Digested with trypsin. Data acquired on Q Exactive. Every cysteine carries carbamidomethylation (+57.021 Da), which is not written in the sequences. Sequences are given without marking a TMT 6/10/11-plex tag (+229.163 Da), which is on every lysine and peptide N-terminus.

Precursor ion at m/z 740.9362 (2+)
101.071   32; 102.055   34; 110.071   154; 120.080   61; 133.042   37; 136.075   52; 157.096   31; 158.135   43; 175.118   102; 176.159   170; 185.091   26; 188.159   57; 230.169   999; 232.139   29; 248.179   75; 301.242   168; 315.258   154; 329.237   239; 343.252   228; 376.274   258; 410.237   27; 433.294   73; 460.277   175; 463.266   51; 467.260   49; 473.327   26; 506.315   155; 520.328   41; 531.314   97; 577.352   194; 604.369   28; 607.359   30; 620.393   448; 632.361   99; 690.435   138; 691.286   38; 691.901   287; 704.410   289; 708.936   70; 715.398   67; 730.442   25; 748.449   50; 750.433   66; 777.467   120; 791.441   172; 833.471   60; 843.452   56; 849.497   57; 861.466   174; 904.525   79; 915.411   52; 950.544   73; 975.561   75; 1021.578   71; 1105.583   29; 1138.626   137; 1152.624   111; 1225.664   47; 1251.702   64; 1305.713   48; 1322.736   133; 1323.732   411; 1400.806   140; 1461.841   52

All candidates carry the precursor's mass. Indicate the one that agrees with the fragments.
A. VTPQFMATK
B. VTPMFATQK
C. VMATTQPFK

The answer is C, VMATTQPFK. Matched b and y ions per candidate: 4 for A, 4 for B and 13 for C.

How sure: probable, 90%
Explained peaks:
- 101.071: immonium Q
- 120.080: immonium F
- 230.169: whole tag
- 301.242: a1
- 329.237: b1
- 376.274: y1
- 460.277: b2
- 467.260: y6-NH3^2
- 506.315: y2-NH3
- 531.314: b3
- 604.369: a4
- 620.393: y3
- 632.361: b4
- 715.398: b5-H2O
- 730.442: y4-H2O
- 748.449: y4
- 833.471: a6
- 843.452: b6-H2O
- 849.497: y5
- 861.466: b6
- 950.544: y6
- 1021.578: y7
- 1105.583: b8
- 1152.624: y8